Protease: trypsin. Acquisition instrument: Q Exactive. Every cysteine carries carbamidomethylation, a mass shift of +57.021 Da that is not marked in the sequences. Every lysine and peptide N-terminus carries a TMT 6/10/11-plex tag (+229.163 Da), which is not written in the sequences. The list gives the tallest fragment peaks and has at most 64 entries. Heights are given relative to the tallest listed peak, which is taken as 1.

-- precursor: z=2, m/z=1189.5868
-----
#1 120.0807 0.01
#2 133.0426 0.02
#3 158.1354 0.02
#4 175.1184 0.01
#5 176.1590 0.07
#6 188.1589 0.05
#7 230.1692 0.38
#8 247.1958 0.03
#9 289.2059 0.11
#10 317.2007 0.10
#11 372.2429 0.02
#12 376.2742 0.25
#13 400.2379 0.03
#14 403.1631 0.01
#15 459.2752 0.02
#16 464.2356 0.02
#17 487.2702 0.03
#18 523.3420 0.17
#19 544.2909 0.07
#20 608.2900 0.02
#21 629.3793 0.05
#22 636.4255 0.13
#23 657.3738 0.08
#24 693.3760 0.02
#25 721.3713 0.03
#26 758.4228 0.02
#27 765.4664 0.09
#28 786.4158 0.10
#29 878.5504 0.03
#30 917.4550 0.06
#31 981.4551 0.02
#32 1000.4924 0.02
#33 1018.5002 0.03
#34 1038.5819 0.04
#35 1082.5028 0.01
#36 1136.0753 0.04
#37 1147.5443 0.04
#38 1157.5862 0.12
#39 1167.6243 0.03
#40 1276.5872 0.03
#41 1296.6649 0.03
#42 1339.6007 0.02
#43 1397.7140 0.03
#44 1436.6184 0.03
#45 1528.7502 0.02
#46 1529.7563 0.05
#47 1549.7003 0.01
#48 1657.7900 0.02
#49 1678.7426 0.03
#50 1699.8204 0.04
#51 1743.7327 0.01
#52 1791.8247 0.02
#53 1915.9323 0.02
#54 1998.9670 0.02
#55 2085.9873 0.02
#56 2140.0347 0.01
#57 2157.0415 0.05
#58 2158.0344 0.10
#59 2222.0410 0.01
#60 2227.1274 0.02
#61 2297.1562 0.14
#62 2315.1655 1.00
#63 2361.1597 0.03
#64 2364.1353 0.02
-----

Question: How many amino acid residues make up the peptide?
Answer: Residue count: 16.

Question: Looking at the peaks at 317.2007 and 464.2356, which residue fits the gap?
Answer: That is a gap of 147.0349, so it matches methionine (M) with oxidation (residue mass 147.0354).

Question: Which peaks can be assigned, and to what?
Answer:
  376.2742 y1
  523.3420 y2
  636.4255 y3
  765.4664 y4
  878.5504 y5
  1038.5819 y6
  1167.6243 y7
  1296.6649 y8
  1397.7140 y9
  1528.7502 y10
  1657.7900 y11
  317.2007 b1
  464.2356 b2
  608.2900 b4
  721.3713 b5
  981.4551 b7
  1082.5028 b8
  400.2379 b2-CH4SO
  487.2702 b3-CH4SO
  544.2909 b4-CH4SO
  657.3738 b5-CH4SO
  786.4158 b6-CH4SO
  917.4550 b7-CH4SO
  1018.5002 b8-CH4SO
  1147.5443 b9-CH4SO
  1276.5872 b10-CH4SO
  1436.6184 b11-CH4SO
  1549.7003 b12-CH4SO
  1678.7426 b13-CH4SO
  1791.8247 b14-CH4SO
  289.2059 a1
  693.3760 a5
  1157.5862 precursor-CH4SO(2+)
  403.1631 internal-ECI
  120.0807 immonium F
  133.0426 immonium C(cam)
  230.1692 cleaved tag

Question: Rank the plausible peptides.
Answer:
#1 SM(ox)SGIEMTEECIELFK (near certain, 99%)

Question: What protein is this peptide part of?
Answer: ADF-H domain-containing protein (NEMVEDRAFT_v1g236760, A7RYS8), residues 4 to 19.

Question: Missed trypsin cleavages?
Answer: Zero.

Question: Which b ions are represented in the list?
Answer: b1, b2, b4, b5, b7 and b8.

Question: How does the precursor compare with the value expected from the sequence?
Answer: Calculation gives m/z 1189.5883, hence an error of -1.3 ppm.